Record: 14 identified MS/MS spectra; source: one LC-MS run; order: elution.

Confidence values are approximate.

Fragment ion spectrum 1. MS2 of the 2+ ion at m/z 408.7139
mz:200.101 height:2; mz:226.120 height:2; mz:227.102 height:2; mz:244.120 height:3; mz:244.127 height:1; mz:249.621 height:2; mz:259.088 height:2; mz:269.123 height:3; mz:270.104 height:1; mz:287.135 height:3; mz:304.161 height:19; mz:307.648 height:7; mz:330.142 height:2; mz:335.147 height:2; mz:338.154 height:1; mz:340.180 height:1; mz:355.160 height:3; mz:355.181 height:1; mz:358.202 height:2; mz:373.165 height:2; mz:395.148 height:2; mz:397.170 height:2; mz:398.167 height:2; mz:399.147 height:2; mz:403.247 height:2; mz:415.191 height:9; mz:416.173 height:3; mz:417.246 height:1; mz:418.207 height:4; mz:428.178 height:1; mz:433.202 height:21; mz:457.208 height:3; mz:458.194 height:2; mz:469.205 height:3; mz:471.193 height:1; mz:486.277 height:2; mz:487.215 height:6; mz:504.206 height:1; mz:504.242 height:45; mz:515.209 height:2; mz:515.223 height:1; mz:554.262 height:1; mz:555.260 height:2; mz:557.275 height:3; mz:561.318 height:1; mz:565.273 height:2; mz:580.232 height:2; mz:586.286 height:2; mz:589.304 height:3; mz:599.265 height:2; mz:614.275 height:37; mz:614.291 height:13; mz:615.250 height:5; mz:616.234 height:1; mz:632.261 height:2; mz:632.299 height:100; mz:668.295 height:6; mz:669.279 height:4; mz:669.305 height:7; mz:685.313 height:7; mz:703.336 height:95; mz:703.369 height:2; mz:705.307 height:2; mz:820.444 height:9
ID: LAQAEER, probability 99%
Chemical formula: C33H57N11O13
Monoisotopic mass: 815.4137 Da
Share of listed intensity explained: 67%
Cleavages seen: 5 of 6
Peak identities: 632.299 y5; 703.336 y6; 504.242 y4; 433.202 y3; 304.161 y2; 614.291 y5-H2O; 415.191 y3-H2O; 307.648 y5-H2O²⁺; 487.215 y4-NH3; 416.173 y3-NH3; 287.135 y2-NH3; 200.101 int. AQ

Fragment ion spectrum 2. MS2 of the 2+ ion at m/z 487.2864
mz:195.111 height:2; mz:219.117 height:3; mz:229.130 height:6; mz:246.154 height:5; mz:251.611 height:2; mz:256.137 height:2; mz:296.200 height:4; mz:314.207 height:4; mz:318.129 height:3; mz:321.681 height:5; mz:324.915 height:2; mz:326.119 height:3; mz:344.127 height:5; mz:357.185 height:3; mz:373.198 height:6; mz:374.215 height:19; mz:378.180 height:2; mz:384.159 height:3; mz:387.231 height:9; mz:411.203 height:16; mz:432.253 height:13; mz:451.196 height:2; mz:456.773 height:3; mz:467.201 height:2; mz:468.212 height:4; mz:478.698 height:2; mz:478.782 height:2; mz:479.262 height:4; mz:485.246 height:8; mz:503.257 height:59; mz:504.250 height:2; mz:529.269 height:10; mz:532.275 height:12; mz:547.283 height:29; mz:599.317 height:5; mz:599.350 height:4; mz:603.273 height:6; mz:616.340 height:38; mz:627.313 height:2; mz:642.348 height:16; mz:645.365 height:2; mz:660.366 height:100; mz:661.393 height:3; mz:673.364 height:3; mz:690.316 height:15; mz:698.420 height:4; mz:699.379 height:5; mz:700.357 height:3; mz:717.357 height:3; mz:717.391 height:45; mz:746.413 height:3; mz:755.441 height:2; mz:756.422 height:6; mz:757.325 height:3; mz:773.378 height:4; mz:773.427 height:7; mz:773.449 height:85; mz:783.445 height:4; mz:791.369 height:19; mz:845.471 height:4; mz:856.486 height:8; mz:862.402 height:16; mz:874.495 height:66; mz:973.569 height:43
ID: VTILDREK, probability 99%
Chemical formula: C42H76N12O14
Monoisotopic mass: 972.5604 Da
Share of listed intensity explained: 52%
Cleavages seen: 6 of 7
Peak identities: 660.366 y5; 773.449 y6; 874.495 y7; 973.569 prec; 547.283 y4; 642.348 y5-H2O; 432.253 y3; 529.269 y4-H2O; 387.231 y6²⁺; 856.486 y7-H2O; 756.422 y6-NH3; 321.681 y5-H2O²⁺; 698.420 b6; 314.207 b3; 296.200 b3-H2O; 755.441 y6-H2O

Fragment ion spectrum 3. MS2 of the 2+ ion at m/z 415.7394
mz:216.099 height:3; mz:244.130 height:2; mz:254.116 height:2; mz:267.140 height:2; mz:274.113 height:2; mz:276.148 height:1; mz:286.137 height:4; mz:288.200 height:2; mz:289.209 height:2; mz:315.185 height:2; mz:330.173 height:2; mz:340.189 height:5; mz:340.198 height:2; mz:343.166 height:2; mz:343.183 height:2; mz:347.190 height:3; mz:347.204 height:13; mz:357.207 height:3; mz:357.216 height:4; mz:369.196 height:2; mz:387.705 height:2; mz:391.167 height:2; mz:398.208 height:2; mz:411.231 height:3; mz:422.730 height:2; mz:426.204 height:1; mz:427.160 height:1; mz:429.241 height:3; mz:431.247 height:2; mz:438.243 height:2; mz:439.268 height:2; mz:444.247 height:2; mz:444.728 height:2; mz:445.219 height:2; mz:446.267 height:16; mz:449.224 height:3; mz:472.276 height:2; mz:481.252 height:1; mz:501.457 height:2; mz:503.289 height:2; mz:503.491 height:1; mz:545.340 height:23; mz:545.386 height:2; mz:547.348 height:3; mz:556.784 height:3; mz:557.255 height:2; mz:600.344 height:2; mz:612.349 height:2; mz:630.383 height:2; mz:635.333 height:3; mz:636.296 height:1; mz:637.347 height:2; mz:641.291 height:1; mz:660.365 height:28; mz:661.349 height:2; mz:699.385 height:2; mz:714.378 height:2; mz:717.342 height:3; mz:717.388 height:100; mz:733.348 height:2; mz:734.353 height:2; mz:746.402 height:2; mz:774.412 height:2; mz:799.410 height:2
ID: IGDVVTAR, probability 99%
Chemical formula: C35H63N11O12
Monoisotopic mass: 829.4658 Da
Share of listed intensity explained: 63%
Cleavages seen: 5 of 7
Peak identities: 717.388 y7; 660.365 y6; 545.340 y5; 446.267 y4; 347.204 y3; 286.137 b3; 429.241 y4-NH3; 699.385 y7-H2O; 330.173 y3-NH3

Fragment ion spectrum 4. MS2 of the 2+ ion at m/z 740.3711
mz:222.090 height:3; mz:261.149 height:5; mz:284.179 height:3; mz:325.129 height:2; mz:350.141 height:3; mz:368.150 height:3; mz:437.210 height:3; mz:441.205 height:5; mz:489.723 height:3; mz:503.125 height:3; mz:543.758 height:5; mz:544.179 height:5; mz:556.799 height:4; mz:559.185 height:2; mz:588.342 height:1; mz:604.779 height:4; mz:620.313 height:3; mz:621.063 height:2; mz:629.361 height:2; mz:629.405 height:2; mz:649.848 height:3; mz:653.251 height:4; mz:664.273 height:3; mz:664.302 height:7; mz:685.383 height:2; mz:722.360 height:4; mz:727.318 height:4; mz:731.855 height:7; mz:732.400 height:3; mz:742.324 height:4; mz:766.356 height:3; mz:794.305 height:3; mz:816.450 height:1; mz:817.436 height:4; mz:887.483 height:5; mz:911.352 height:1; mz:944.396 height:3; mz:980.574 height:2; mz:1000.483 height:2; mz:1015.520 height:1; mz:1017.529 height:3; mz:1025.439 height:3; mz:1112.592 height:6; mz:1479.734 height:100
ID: ETHPQAPLNPYGR, probability 90%
Chemical formula: C65H98N20O20
Monoisotopic mass: 1478.7266 Da
Share of listed intensity explained: 57%
Cleavages seen: 4 of 12
Peak identities: 1479.734 prec; 731.855 prec-NH3²⁺; 664.302 b6; 1112.592 y10; 887.483 y8; 556.799 y10²⁺; 350.141 b3-H2O; 368.150 b3; 816.450 y7; 1015.520 y9

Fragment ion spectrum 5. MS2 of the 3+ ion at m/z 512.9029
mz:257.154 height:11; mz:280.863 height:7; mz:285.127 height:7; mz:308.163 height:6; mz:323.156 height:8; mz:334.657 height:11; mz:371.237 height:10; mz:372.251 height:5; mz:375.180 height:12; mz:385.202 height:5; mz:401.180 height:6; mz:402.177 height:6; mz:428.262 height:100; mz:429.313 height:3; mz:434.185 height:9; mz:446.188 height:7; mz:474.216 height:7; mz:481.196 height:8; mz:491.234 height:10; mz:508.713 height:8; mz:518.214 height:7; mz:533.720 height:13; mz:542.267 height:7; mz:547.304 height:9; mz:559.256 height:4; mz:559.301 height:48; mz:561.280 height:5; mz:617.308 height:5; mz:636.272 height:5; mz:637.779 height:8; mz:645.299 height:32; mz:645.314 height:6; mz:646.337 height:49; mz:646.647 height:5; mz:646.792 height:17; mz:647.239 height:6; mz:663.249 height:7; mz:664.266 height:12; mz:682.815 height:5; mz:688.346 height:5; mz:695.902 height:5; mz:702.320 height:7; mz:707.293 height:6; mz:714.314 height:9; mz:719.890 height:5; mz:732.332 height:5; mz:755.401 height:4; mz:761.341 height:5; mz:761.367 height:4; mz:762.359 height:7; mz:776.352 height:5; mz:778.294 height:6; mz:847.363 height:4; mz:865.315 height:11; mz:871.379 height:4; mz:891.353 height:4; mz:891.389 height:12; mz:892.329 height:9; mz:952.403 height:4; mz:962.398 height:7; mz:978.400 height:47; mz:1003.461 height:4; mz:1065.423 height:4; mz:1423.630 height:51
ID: IMREDMDSMGPVR, probability 99%
Chemical formula: C61H105N19O21S3
Monoisotopic mass: 1535.6895 Da
Share of listed intensity explained: 57%
Cleavages seen: 8 of 12
Peak identities: 428.262 y4; 1423.630 y12; 646.337 y6; 559.301 y5; 978.400 b8; 645.299 b5; 646.792 y11²⁺; 371.237 y3; 481.196 b8-NH3²⁺; 323.156 b5²⁺; 637.779 y11-H2O²⁺; 446.188 b7²⁺; 542.267 y5-NH3; 401.180 int. RED; 617.308 a5; 776.352 b6; 891.353 b7; 761.367 y7

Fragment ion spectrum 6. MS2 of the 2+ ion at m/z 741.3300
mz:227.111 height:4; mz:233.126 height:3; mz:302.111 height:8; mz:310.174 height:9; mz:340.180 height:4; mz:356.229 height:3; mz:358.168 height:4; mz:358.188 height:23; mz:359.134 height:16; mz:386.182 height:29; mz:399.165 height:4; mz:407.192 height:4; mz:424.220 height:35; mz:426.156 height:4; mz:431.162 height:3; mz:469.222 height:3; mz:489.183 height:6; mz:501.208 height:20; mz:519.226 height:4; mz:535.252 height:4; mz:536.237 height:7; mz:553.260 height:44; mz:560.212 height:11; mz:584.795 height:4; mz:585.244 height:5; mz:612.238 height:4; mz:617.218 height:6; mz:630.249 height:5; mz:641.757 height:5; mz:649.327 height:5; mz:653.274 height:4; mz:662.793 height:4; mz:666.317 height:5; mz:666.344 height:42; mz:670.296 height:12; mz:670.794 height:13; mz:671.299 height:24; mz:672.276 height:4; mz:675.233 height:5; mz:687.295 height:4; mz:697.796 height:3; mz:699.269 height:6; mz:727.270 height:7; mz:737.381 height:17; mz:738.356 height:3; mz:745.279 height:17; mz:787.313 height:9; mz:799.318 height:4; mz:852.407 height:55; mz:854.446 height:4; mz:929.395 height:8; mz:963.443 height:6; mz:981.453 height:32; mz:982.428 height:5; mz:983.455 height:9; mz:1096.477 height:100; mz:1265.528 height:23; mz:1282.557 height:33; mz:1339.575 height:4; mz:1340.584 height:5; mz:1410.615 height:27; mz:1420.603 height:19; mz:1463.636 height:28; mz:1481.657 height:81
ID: AAGWDEDAIENYK, probability 99%
Chemical formula: C65H92N16O24
Monoisotopic mass: 1480.6470 Da
Share of listed intensity explained: 76%
Cleavages seen: 11 of 12
Peak identities: 1096.477 y9; 1481.657 prec; 852.407 y7; 553.260 y4; 666.344 y5; 424.220 y3; 1282.557 y10; 981.453 y8; 386.182 b4; 1410.615 y12; 358.188 a4; 1265.528 y10-NH3; 501.208 b5; 737.381 y6; 745.279 b7; 359.134 int. GWD; 670.794 y11²⁺+i; 670.296 y11²⁺; 310.174 y2; 929.395 b9; 302.111 int. WD; 536.237 y4-NH3; 727.270 b7-H2O; 963.443 y8-H2O; 1340.584 y11+i; 630.249 b6; 1339.575 y11; 535.252 y4-H2O; 612.238 b6-H2O; 407.192 y3-NH3

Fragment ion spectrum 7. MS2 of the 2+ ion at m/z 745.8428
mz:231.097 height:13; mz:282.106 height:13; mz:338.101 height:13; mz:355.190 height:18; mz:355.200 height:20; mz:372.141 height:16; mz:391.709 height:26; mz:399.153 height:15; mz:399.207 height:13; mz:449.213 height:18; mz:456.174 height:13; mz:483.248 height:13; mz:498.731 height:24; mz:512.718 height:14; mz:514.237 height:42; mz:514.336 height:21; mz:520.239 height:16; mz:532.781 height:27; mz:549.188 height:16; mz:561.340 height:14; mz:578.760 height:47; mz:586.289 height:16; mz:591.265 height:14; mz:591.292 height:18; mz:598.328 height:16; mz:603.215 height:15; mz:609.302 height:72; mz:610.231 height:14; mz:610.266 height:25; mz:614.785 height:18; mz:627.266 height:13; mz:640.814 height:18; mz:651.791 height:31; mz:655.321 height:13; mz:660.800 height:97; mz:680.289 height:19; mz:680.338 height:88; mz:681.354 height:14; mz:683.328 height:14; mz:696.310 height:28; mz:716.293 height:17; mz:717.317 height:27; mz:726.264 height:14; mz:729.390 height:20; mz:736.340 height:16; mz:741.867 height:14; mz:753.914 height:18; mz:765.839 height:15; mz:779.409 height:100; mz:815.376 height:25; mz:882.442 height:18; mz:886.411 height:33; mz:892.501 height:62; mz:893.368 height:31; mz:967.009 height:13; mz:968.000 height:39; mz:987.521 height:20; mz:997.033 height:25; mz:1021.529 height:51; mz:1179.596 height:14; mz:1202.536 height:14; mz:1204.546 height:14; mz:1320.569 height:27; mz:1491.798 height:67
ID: VAPSSRPGEWEEF, probability 85%
Chemical formula: C67H95N17O22
Monoisotopic mass: 1489.6838 Da
Share of listed intensity explained: 15%
Cleavages seen: 4 of 12
Peak identities: 660.800 y11²⁺; 651.791 y11-H2O²⁺; 893.368 y7; 696.310 y12²⁺; 1320.569 y11; 355.200 b4; 598.328 b6

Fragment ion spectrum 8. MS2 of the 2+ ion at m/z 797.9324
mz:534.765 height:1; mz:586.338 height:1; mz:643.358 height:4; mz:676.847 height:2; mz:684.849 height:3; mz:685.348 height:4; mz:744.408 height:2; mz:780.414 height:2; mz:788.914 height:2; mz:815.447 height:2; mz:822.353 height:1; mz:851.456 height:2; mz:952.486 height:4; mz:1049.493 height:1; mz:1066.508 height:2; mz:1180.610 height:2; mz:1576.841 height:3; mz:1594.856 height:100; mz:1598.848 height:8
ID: LLSTIDHATGPWGVK, probability 90%
Chemical formula: C73H115N19O21
Monoisotopic mass: 1593.8515 Da
Share of listed intensity explained: 87%
Cleavages seen: 6 of 14
Peak identities: 1594.856 prec; 643.358 b6; 685.348 y13²⁺+i; 952.486 y9; 684.849 y13²⁺; 788.914 prec-H2O²⁺; 780.414 b7; 744.408 y7; 815.447 y8; 1180.610 y11; 851.456 b8; 586.338 y5

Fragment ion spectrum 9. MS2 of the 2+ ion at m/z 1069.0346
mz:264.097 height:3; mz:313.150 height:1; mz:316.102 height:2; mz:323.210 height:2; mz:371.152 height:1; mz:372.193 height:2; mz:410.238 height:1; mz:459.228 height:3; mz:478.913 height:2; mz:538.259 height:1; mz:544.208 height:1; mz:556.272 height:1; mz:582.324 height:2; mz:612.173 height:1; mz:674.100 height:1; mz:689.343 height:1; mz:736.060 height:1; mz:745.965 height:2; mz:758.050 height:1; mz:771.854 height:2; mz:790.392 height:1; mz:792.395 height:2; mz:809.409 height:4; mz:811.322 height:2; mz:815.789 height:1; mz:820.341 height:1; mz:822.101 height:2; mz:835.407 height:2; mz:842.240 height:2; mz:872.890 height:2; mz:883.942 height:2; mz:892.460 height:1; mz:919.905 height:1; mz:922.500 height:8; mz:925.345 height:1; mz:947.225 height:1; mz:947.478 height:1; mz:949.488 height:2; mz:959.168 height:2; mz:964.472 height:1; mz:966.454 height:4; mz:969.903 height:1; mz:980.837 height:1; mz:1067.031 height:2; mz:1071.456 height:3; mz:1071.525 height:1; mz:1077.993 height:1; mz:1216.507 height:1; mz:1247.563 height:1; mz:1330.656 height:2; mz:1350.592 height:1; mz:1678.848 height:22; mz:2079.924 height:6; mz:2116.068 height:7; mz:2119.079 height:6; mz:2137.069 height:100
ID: TAAQSPPGVLPDAAATNWVDR, probability 90%
Chemical formula: C93H145N27O31
Monoisotopic mass: 2136.0600 Da
Share of listed intensity explained: 65%
Cleavages seen: 8 of 20
Peak identities: 2137.069 prec; 1678.848 y16; 922.500 b10; 809.409 b9; 459.228 b5; 792.395 b9-NH3; 372.193 b4; 1330.656 b15-NH3; 313.150 int. QSP; 556.272 b6; 947.478 y18²⁺; 689.343 y5; 538.259 b6-H2O; 790.392 y6

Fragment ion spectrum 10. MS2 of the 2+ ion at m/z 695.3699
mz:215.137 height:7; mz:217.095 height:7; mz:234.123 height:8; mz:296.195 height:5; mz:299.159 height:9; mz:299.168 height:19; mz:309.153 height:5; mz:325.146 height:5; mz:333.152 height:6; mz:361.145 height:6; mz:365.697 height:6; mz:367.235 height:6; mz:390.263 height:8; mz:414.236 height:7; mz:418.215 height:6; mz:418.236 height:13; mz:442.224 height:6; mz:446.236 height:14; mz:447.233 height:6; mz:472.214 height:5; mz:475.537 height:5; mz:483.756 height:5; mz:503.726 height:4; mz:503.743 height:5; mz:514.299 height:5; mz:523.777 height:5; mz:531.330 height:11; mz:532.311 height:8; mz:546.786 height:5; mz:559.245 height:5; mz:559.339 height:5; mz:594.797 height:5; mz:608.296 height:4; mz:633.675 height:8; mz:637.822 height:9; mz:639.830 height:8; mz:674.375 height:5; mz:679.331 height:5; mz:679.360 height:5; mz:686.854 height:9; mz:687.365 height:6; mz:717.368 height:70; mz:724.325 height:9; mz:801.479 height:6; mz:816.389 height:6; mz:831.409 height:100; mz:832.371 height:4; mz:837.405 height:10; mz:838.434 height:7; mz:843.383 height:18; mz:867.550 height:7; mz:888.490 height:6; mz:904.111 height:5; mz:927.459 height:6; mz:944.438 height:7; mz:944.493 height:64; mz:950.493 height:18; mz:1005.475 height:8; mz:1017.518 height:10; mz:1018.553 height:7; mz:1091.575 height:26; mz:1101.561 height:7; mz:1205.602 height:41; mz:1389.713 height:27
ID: IANFINGELWGR, probability 99%
Chemical formula: C64H96N18O17
Monoisotopic mass: 1388.7201 Da
Share of listed intensity explained: 48%
Cleavages seen: 6 of 11
Peak identities: 831.409 y7; 717.368 y6; 944.493 y8; 1205.602 y10; 1091.575 y9; 299.168 b3; 446.236 b4; 686.854 prec-NH3²⁺; 418.215 y3; 333.152 int. ANF; 927.459 y8-NH3; 594.797 y10-NH3²⁺

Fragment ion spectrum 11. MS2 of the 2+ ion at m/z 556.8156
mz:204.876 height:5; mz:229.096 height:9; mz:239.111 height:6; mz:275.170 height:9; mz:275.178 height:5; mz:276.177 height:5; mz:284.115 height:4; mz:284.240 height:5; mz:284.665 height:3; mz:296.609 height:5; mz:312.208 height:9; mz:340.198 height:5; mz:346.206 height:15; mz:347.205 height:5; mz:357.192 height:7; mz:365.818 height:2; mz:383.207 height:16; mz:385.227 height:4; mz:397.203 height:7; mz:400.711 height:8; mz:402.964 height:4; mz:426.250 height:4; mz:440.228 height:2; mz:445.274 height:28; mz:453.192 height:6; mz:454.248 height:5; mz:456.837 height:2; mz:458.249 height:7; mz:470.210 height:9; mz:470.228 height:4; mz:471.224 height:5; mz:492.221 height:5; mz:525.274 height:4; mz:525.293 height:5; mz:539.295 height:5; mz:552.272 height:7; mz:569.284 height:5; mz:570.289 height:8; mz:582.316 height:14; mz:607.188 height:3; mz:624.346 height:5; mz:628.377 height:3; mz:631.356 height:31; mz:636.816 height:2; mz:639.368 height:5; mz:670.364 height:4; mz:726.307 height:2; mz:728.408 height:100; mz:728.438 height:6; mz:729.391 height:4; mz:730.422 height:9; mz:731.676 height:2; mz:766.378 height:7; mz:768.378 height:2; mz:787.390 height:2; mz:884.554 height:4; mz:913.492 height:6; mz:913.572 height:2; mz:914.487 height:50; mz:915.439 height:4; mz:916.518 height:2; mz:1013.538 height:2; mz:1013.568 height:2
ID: VVWPWVAAGK, probability 99%
Chemical formula: C56H81N13O11
Monoisotopic mass: 1111.6179 Da
Share of listed intensity explained: 52%
Cleavages seen: 7 of 9
Peak identities: 728.408 y7; 914.487 y8; 631.356 y6; 445.274 y5; 383.207 int. VWP; 346.206 y4; 275.170 y3; 357.192 int. WVA; 569.284 int. VWPW; 385.227 b3; 1013.568 y9

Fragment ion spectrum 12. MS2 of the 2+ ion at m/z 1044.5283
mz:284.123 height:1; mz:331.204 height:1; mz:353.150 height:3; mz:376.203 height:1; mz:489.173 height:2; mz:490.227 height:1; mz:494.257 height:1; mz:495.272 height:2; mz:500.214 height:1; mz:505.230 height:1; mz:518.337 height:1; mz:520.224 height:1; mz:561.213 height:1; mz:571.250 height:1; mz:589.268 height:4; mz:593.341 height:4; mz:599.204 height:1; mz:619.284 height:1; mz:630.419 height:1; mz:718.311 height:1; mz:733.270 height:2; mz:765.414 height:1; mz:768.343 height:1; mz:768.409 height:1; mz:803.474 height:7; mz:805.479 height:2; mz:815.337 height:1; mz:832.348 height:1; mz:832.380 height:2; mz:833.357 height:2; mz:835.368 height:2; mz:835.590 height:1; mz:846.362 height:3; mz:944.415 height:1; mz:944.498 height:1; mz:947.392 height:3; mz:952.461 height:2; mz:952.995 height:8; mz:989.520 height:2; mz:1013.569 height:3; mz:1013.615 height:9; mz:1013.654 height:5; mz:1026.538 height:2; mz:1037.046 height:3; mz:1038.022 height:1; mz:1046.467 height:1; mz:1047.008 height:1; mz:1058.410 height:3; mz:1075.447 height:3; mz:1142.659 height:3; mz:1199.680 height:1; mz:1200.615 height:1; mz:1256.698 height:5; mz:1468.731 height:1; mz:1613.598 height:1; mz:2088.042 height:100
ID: VSVDC(cam)GDVGGEPLPLVYGVR, probability 90%
Chemical formula: C91H146N24O30S
Monoisotopic mass: 2087.0357 Da
Share of listed intensity explained: 61%
Cleavages seen: 7 of 19
Peak identities: 2088.042 prec; 1013.615 y9; 803.474 y7; 1256.698 y12; 593.341 y5; 1075.447 b11; 1142.659 y10; 331.204 y3; 1199.680 y11; 832.348 b8

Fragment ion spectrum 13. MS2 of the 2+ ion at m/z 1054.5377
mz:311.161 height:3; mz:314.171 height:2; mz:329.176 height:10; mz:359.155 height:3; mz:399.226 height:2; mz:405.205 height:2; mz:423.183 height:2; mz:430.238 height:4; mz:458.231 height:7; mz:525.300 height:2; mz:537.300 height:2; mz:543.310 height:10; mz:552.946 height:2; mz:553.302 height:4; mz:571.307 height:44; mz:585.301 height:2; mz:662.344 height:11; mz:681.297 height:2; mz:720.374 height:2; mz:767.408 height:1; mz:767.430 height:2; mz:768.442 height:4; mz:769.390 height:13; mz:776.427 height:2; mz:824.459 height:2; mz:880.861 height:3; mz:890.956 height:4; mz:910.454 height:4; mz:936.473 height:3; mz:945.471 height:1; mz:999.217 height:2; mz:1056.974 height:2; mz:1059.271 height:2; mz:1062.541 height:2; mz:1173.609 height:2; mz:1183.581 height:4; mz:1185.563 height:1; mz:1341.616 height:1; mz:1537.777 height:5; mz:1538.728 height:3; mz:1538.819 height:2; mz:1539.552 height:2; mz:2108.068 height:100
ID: GVTAEIPVGTFTC(cam)ITGVSGGGK, probability 90%
Chemical formula: C91H150N24O31S
Monoisotopic mass: 2107.0620 Da
Share of listed intensity explained: 77%
Cleavages seen: 9 of 21
Peak identities: 2108.068 prec; 571.307 b6; 769.390 y16²⁺; 662.344 y8; 543.310 a6; 329.176 b4; 458.231 b5; 1537.777 y16; 1183.581 y12; 553.302 b6-H2O; 824.459 b9; 1173.609 b12; 767.430 b8; 314.171 int. AEI; 405.205 y5

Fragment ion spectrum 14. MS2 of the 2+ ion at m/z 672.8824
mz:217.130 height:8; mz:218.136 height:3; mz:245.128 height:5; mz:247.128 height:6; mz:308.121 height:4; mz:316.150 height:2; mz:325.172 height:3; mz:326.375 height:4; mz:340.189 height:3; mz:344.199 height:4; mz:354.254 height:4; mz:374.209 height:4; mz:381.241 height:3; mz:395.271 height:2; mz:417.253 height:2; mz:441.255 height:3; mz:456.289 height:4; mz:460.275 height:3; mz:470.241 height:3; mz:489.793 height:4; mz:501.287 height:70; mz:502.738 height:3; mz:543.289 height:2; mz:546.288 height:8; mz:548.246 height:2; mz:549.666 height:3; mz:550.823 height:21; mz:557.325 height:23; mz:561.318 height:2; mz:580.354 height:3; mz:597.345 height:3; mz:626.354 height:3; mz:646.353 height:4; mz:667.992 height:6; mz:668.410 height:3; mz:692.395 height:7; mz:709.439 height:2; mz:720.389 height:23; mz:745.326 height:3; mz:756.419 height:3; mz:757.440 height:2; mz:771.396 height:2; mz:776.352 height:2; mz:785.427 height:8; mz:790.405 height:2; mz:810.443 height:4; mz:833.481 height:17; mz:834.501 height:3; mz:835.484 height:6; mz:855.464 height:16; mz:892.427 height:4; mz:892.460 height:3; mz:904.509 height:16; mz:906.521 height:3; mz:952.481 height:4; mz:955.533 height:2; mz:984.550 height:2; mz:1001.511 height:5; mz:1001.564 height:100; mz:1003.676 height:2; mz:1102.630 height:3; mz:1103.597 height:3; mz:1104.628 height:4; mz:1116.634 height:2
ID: LMVPALYPELAK, probability 99%
Chemical formula: C64H105N13O16S
Monoisotopic mass: 1343.7523 Da
Share of listed intensity explained: 60%
Cleavages seen: 7 of 11
Peak identities: 1001.564 y9; 501.287 y9²⁺; 720.389 y6; 557.325 y5; 550.823 y10²⁺; 833.481 y7; 904.509 y8; 245.128 b2; 344.199 b3; 374.209 int. LYP; 460.275 y4; 441.255 b4; 984.550 y9-NH3

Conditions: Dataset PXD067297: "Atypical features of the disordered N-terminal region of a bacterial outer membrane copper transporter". Species: Caulobacter vibrioides NA1000. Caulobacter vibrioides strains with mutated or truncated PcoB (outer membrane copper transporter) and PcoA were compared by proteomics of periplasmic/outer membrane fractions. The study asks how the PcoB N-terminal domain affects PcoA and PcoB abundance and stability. Sample conditions: strain: NA1000; medium: PYE. Proteins were digested with trypsin. Spectra were acquired on timsTOF Pro.